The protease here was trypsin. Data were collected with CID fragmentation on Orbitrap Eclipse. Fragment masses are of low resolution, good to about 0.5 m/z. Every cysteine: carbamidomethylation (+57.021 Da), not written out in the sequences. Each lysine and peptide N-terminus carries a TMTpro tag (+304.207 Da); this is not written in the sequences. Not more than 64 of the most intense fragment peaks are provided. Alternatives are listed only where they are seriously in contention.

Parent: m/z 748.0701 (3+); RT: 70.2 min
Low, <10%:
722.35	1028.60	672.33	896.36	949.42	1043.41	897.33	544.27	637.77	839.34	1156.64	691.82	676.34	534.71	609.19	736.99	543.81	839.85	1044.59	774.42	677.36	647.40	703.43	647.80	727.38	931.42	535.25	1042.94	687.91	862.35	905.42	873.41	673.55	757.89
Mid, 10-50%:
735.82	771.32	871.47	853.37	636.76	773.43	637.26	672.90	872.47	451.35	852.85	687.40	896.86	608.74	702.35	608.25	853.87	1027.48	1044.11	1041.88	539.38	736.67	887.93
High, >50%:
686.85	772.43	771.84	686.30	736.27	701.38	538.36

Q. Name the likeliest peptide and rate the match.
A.
1. ELEWSHEGVVAYSK: 99%

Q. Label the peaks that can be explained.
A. 686.85 [b9++] | 772.43 [y4] | 771.84 [b11++] | 736.27 [b10++] | 701.38 [y3] | 538.36 [y2] | 871.47 [y5] | 853.37 [b12++] | 636.76 [b8++] | 773.43 [y4 iso1] | 872.47 [y5 iso1] | 451.35 [y1] | 608.74 [b7++] | 702.35 [y3 iso1] | 1027.48 [y7] | 539.38 [y2 iso1] | 1028.60 [y7 iso1] | 949.42 [b5] | 1156.64 [y8] | 676.34 [b3] | 543.81 [b6++] | 647.40 [y9++] | 931.42 [b5-H2O] | 862.35 [b4]

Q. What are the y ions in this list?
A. y1, y2, y3, y4, y5, y7, y8 and y9.

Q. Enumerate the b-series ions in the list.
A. b3, b4, b5, b6, b7, b8, b9, b10, b11 and b12.

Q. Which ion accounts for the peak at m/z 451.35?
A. The identity of the m/z 451.35 peak is y1: the last residue (K), charge 1+.